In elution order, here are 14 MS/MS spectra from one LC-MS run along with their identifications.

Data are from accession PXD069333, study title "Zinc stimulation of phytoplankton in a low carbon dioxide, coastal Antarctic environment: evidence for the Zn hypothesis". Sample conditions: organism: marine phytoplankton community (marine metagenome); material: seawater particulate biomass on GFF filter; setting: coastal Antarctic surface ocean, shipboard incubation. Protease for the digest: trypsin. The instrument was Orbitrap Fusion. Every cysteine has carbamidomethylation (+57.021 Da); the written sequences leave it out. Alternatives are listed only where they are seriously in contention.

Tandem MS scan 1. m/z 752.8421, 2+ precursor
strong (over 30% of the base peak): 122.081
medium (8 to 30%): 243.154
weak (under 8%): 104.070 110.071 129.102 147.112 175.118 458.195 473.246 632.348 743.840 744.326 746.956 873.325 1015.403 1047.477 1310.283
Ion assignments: [(175.118, "y(1)+"), (458.195, "b(4)+"), (473.246, "y(4)-NH3+"), (632.348, "y(6)+"), (743.840, "prec-H2O++"), (744.326, "prec-NH3++"), (873.325, "b(8)+"), (1015.403, "b(10)+"), (1047.477, "y(10)+")]
Peptide matches:
  RGEDGNEDAAPFAR	0.90
Order not shown by the fragments: R1-D4, G5-D8, P11-A13

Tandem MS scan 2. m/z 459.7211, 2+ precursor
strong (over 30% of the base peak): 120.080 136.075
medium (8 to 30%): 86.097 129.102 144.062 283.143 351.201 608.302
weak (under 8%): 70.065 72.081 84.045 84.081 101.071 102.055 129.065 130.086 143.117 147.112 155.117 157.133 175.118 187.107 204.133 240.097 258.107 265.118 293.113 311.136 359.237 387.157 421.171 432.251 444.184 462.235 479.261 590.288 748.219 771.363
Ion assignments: [(84.045, "imm E-H2O"), (84.081, "imm K-NH3"), (101.071, "imm Q"), (102.055, "imm E"), (120.080, "imm F"), (129.102, "y(1)-H2O+"), (130.086, "y(1)-NH3+"), (136.075, "imm Y"), (147.112, "y(1)+"), (187.107, "y(2)-NH3+"), (204.133, "y(2)+"), (240.097, "internal-EQ-H2O"), (258.107, "internal-EQ"), (265.118, "internal-YE-CO"), (283.143, "a(2)+"), (293.113, "internal-YE"), (311.136, "b(2)+"), (351.201, "y(3)+"), (421.171, "internal-YEQ"), (462.235, "y(4)-NH3+"), (479.261, "y(4)+"), (590.288, "y(5)-H2O+"), (608.302, "y(5)+"), (771.363, "y(6)+")]
Peptide matches:
  FYEQFGK	0.99
Order not shown by the fragments: none

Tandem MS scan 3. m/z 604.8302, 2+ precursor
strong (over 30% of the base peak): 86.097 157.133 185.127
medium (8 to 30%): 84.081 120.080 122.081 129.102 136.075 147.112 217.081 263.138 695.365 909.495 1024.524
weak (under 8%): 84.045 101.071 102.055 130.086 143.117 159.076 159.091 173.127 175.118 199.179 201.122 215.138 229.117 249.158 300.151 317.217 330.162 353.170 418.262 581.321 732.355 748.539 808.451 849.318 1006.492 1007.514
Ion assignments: [(84.081, "imm K-NH3"), (86.097, "imm L/I"), (129.102, "y(1)-H2O+"), (130.086, "y(1)-NH3+"), (136.075, "imm Y"), (147.112, "y(1)+"), (157.133, "a(2)+"), (159.076, "internal-SA"), (185.127, "b(2)+"), (201.122, "internal-LD-CO"), (215.138, "internal-TL"), (217.081, "internal-DT"), (229.117, "internal-LD"), (300.151, "b(3)+"), (330.162, "internal-LDT"), (418.262, "y(4)+"), (581.321, "y(5)+"), (695.365, "y(6)+"), (808.451, "y(7)+"), (909.495, "y(8)+"), (1024.524, "y(9)+")]
Peptide matches:
  ALDTLNYSAIK	0.99
Order not shown by the fragments: A1-L2, S8-I10

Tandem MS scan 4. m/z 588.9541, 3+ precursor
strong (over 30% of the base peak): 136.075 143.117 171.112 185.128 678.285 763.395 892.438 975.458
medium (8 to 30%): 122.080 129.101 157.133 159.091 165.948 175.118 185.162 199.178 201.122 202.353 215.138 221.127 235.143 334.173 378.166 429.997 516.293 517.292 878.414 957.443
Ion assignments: [(136.075, "imm Y"), (143.117, "a(2)+"), (171.112, "b(2)+"), (175.118, "y(1)+"), (201.122, "internal-TV"), (334.173, "b(3)+"), (378.166, "internal-YVD"), (678.285, "y(5)+"), (878.414, "y(7)+"), (957.443, "y(8)-H2O+"), (975.458, "y(8)+")]
Peptide matches:
  AVYVDLEPTVCDEVR	0.90
Order not shown by the fragments: A1-V2, V4-E7, T9-V10, C11-V14

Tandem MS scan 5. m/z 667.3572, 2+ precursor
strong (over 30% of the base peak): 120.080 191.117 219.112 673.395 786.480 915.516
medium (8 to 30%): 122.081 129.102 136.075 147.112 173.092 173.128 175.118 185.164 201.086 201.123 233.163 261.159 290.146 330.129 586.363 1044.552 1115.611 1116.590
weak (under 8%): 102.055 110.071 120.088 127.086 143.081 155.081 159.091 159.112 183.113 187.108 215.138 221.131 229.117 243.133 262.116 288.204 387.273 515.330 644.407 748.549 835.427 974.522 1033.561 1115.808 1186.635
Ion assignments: [(102.055, "imm E"), (120.080, "imm F"), (143.081, "internal-AA"), (173.092, "internal-AE-CO"), (173.128, "internal-IS-CO"), (175.118, "y(1)+"), (183.113, "internal-IS-H2O"), (191.117, "a(2)+"), (201.086, "internal-AE"), (201.123, "internal-IS"), (215.138, "internal-EI-CO"), (219.112, "b(2)+"), (243.133, "internal-EI"), (288.204, "y(2)+"), (290.146, "b(3)+"), (330.129, "internal-AEE"), (387.273, "y(3)+"), (515.330, "y(4)+"), (586.363, "y(5)+"), (673.395, "y(6)+"), (786.480, "y(7)+"), (915.516, "y(8)+"), (1044.552, "y(9)+"), (1115.611, "y(10)+"), (1186.635, "y(11)+")]
Peptide matches:
  FAAEEISAQVLR	0.99
Order not shown by the fragments: none

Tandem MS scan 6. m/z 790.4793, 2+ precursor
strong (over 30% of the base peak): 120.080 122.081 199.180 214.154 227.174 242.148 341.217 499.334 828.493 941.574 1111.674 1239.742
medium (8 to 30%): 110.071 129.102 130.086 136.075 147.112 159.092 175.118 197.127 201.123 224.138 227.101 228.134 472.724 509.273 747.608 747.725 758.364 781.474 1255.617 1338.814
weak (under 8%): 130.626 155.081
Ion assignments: [(175.118, "y(1)+"), (197.127, "internal-PV"), (199.180, "internal-LL-CO"), (214.154, "a(2)+"), (224.138, "b(2)-H2O+"), (227.174, "internal-LL"), (228.134, "internal-VQ"), (242.148, "b(2)+"), (341.217, "b(3)+"), (499.334, "y(4)+"), (509.273, "b(5)-NH3+"), (781.474, "prec-H2O++"), (828.493, "y(7)+"), (941.574, "y(8)+"), (1111.674, "y(10)+"), (1239.742, "y(11)+"), (1338.814, "y(12)+")]
Peptide matches:
  QLVQGLLTIDPVKR	0.99
Order not shown by the fragments: Q1-L2, G5-L6, T8-D10, P11-K13

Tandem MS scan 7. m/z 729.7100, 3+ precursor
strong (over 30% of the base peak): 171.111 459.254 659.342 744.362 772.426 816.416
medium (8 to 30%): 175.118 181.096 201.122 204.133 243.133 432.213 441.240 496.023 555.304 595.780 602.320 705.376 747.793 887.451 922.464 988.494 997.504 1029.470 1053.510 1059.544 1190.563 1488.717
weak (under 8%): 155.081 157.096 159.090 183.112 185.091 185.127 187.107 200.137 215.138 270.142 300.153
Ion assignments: [(171.111, "b(2)+"), (187.107, "y(2)-NH3+"), (204.133, "y(2)+"), (300.153, "internal-GLE"), (441.240, "y(5)-H2O+"), (459.254, "y(5)+"), (595.780, "y(12)++"), (744.362, "y(15)++"), (922.464, "y(10)+"), (1053.510, "y(11)+"), (1190.563, "y(12)+")]
Peptide matches:
  LGLETSVPSLHMSFTGAPGTGK	0.90
Order not shown by the fragments: L1-G2, L3-V7, P8-L10, S13-A17, P18-T20, G21-K22

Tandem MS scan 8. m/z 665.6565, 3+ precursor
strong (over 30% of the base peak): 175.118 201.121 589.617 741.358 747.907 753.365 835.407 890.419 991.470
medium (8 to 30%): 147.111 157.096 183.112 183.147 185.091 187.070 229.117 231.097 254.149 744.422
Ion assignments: [(157.096, "internal-PS-CO"), (175.118, "y(1)+"), (185.091, "internal-PS"), (201.121, "a(2)+"), (229.117, "b(2)+"), (231.097, "internal-TE"), (589.617, "y(15)+++"), (741.358, "y(12)++"), (753.365, "y(6)+"), (890.419, "y(7)+"), (991.470, "y(8)+")]
Peptide matches:
  LDPSTTEFLTHACALYR	0.90
Order not shown by the fragments: L1-D2, P3-T5, T6-L9, A12-Y16

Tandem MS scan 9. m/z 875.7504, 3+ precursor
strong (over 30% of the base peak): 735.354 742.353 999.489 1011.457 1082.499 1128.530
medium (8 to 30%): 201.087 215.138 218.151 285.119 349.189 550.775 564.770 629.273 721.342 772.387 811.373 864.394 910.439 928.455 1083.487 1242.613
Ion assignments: [(201.087, "internal-AE"), (215.138, "internal-IT"), (218.151, "y(2)+"), (349.189, "y(3)+"), (564.770, "b(10)++"), (629.273, "b(5)+"), (735.354, "y(7)+"), (742.353, "b(6)+"), (811.373, "b(7)-H2O+"), (864.394, "y(8)+"), (910.439, "b(8)-H2O+"), (928.455, "b(8)+"), (999.489, "b(9)+"), (1011.457, "y(9)+"), (1082.499, "y(10)+"), (1128.530, "b(10)+")]
Peptide matches:
  AYHEQLSVAEITNSAFEPASMMAK	0.90
Order not shown by the fragments: A1-Q5, S7-V8, I11-S14, P18-M21, A23-K24

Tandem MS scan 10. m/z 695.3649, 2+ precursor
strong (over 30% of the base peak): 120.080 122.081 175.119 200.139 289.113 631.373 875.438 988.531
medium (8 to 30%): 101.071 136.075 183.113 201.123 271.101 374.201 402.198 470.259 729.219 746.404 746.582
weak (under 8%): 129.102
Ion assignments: [(175.119, "y(1)+"), (271.101, "b(3)-H2O+"), (289.113, "b(3)+"), (374.201, "a(4)+"), (402.198, "b(4)+"), (470.259, "internal-NIIE"), (631.373, "y(5)+"), (746.404, "y(6)+"), (875.438, "y(7)+"), (988.531, "y(8)+")]
Peptide matches:
  SSNIIEDLETLR	0.99
Order not shown by the fragments: S1-N3, L8-L11

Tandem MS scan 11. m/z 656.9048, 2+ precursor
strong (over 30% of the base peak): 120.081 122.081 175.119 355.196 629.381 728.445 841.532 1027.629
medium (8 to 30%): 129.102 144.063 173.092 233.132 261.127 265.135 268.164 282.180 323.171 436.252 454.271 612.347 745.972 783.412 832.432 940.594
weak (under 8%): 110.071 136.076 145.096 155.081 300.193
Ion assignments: [(145.096, "a(2)+"), (155.081, "b(2)-H2O+"), (173.092, "b(2)+"), (175.119, "y(1)+"), (268.164, "b(3)-H2O+"), (282.180, "internal-LSV-H2O"), (300.193, "internal-LSV"), (355.196, "b(4)-H2O+"), (454.271, "b(5)-H2O+"), (612.347, "y(5)-NH3+"), (629.381, "y(5)+"), (728.445, "y(6)+"), (841.532, "y(7)+"), (940.594, "y(8)+"), (1027.629, "y(9)+")]
Peptide matches:
  ATLSVIVPILMR	0.99
Order not shown by the fragments: A1-T2, P8-M11

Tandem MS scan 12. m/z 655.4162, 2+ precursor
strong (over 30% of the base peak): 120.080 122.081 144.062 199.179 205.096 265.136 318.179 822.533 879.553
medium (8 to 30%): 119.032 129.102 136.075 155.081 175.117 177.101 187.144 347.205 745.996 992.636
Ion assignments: [(120.080, "imm F"), (129.102, "y(1)-H2O+"), (155.081, "internal-GP"), (177.101, "a(2)+"), (205.096, "b(2)+"), (318.179, "b(3)+"), (822.533, "y(8)+"), (879.553, "y(9)+"), (992.636, "y(10)+")]
Peptide matches:
  GFILGPPLALALK	0.90
Order not shown by the fragments: G1-F2, P6-K13

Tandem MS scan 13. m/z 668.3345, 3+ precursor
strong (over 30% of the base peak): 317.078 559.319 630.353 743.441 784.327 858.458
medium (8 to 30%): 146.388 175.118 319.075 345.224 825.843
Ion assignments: [(175.118, "y(1)+"), (345.224, "y(3)+"), (559.319, "y(5)+"), (630.353, "y(6)+"), (743.441, "y(7)+"), (784.327, "b(7)+"), (858.458, "y(8)+")]
Peptide matches:
  M(+15.99)HAELADLFTDIAVDAVR	0.90
Order not shown by the fragments: M1-D7, L8-T10, V14-D15, A16-V17

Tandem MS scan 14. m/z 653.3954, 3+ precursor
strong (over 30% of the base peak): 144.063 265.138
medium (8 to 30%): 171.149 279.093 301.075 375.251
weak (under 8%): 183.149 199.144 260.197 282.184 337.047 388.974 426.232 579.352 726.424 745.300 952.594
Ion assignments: [(171.149, "a(2)+"), (199.144, "b(2)+"), (260.197, "y(2)+"), (282.184, "b(3)-H2O+"), (579.352, "y(5)+"), (726.424, "y(6)+"), (952.594, "y(8)+")]
Peptide matches:
  VVTAPTLNPLIIFGYVLK	0.90
Order not shown by the fragments: T3-L10, G14-V16, L17-K18